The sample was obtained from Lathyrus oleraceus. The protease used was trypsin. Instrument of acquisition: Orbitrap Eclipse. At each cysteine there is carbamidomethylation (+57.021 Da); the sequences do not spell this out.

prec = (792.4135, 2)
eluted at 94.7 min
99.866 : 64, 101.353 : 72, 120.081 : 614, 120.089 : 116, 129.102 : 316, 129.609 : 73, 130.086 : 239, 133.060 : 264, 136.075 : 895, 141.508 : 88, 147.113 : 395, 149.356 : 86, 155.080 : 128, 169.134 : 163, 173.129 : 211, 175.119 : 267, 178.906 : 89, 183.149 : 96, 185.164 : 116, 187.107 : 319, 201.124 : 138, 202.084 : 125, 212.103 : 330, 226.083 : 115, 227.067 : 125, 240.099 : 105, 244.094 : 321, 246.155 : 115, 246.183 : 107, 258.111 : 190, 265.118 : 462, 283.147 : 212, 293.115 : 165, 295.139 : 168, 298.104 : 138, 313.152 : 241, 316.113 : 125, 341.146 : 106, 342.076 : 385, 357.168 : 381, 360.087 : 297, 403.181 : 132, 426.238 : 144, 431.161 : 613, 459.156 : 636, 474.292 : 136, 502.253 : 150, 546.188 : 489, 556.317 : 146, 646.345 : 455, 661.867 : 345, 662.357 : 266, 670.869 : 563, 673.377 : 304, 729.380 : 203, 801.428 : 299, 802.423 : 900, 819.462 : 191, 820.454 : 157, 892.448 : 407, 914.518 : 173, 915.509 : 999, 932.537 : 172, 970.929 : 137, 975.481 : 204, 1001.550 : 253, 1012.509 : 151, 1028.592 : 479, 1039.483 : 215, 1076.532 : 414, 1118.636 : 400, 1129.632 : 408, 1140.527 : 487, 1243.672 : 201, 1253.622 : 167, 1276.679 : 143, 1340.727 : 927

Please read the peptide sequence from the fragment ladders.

The precursor appears at m/z 792.4135 with charge 2+; its neutral mass is 1582.812 Da.

y series read C-terminus first; origin at water plus a proton (19.018):
y1 175.119: +156.101 = R
y2 246.155: +71.036 = A
y(n) 673.377: +427.222 = an unresolved gap
y(n) 802.423: +129.046 = E
y(n) 915.509: +113.086 = L/I
y(n) 1028.592: +113.083 = L/I
y(n) 1129.632: +101.040 = T
y(n) 1243.672: +114.040 = N
y(n) 1340.727: +97.055 = P
From the last y ion to the whole peptide (MH+): 243.09 = a gap that fits D + Q, or E + N, or G + W (order open)

b ladder, read from the N-terminal end, beginning with a proton (1.007):
b2 244.094: +243.087 = a gap that fits D + Q, or E + N, or G + W (order open)
b3 341.146: +97.052 = P

Putting the steps together: <gap 243.087>PNTLLE<gap 427.222>AR. This is not a full sequence. L is written for L/I.

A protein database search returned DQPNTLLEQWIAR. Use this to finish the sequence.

- DQ: calculated 243.086, observed 243.087
- QWI: calculated 427.222, observed 427.222
Total: 1582.810 Da calculated, 1582.812 Da from the precursor.

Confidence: very high
Annotated peaks:
175.119,y1+
226.083,b2-H2O+
227.067,b2-NH3+
244.094,b2+
246.155,y2+
313.152,a3+
341.146,b3+
426.238,internal PNTL
556.317,y9-H2O++
661.867,y11-H2O++
662.357,y11-NH3++
670.869,y11++
673.377,y5+
802.423,y6+
915.509,y7+
1028.592,y8+
1129.632,y9+
1243.672,y10+
1340.727,y11+